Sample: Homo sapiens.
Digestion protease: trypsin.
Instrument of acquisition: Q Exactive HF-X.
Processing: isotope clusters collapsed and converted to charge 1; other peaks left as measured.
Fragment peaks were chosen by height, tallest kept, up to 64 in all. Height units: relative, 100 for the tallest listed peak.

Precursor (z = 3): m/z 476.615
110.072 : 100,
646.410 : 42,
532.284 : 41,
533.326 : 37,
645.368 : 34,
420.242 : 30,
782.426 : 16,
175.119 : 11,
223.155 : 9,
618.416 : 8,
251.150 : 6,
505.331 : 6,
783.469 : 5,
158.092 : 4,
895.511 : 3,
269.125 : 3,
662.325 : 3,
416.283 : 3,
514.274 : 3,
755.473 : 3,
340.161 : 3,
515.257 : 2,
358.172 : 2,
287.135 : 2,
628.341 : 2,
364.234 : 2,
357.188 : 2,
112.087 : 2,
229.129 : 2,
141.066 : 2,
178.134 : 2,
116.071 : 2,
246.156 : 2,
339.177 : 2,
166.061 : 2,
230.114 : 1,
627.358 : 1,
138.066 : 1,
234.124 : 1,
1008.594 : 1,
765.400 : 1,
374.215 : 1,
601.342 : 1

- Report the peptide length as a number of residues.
  Peptide length = 10 residues.

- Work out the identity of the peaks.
  175.119 (y1 +R); 246.156 (y2 +A); 374.215 (y3 +Q); 532.284 (y5 +GT); 645.368 (y6 +I); 782.426 (y7 +H); 895.511 (y8 +L); 1008.594 (y9 +L); 420.242 (b1 +(+304.21)-D); 533.326 (b2 +L); 646.410 (b3 +L); 783.469 (b4 +H); 627.358 (b9(2+)); 158.092 (y1-NH3); 229.129 (y2-NH3); 357.188 (y3-NH3); 514.274 (y5-H2O); 515.257 (y5-NH3); 628.341 (y6-NH3); 765.400 (y7-NH3); 505.331 (a2); 618.416 (a3); 755.473 (a4); 223.155 (int LH-CO); 230.114 (int TQ); 251.150 (int LH); 269.125 (int GTQ-H2O); 287.135 (int GTQ); 358.172 (int GTQA); 364.234 (int LLH); 110.072 (imm H); 112.087 (imm R-NH3)

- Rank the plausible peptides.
  (+304.21)-DLLHIGTQAR - near certain, 99%

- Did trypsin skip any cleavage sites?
  Missed cleavages: none.

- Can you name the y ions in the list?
  y1, y2, y3, y5, y6, y7, y8 and y9.

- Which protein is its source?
  5-oxoprolinase (OPLAH, O14841), residues 106 to 115.